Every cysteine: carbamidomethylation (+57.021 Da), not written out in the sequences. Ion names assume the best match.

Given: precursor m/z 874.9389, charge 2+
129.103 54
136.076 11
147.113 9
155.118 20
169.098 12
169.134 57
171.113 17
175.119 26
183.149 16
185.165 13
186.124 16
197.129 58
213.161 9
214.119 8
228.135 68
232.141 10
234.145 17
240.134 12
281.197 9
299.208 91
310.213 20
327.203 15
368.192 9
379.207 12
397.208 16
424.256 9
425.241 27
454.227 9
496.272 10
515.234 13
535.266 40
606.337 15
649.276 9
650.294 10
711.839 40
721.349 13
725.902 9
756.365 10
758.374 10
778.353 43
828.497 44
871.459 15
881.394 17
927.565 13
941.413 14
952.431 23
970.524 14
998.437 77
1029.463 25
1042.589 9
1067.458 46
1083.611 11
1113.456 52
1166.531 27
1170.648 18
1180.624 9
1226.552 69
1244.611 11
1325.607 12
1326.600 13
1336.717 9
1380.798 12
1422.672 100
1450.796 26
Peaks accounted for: y1+ +R at 175.119, y5+ at 535.266, y6+ +D at 650.294, y8+ +GA at 778.353, y9+ +Y at 941.413, y10+ +G at 998.437, y11+ +D at 1113.456, y12+ +L at 1226.552, y13+ +V at 1325.607, y14+ +P at 1422.672, y14++ at 711.839, b2+ +IG at 171.113, b3+ +G at 228.135, b4+ +V at 327.203, b5+ +P at 424.256, int. GGV at 214.119, int. PVL at 310.213, int. PVLD at 425.241, Y immonium at 136.076, y13+ M+1 at 1326.600
Call: IGGVPVLDGYGADAMASR
Chance of being right: 99%
PTMs: none
Molecular formula: C75H121N21O25S
Theoretical neutral mass: 1747.8563 Da
Precursor error: +4.0 ppm
Backbone bonds with an ion: 12 of 17
Protein match: Aldose-1-epimerase (FRAAL2426, Q0RN20)
Residues: 34-51
Neutral mass: 1747.863 Da
Residues whose order the peaks leave open: I1-G2, G11-A12, A14-S17
Likely co-fragmented peptide: KVAPAAQLVLFDVYSK (2+), giving y1+ at 147.113, y2+ at 234.145, b3+ at 299.208, y3+ at 397.208, y6+ at 758.374, y7+ at 871.459, y8+ at 970.524, y9+ at 1083.611, y13+ at 1450.796

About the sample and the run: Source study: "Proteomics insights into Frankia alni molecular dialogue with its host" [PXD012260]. Sample origin: Frankia alni ACN14a. Digestion: trypsin. The experiment used Q Exactive as its mass spectrometer.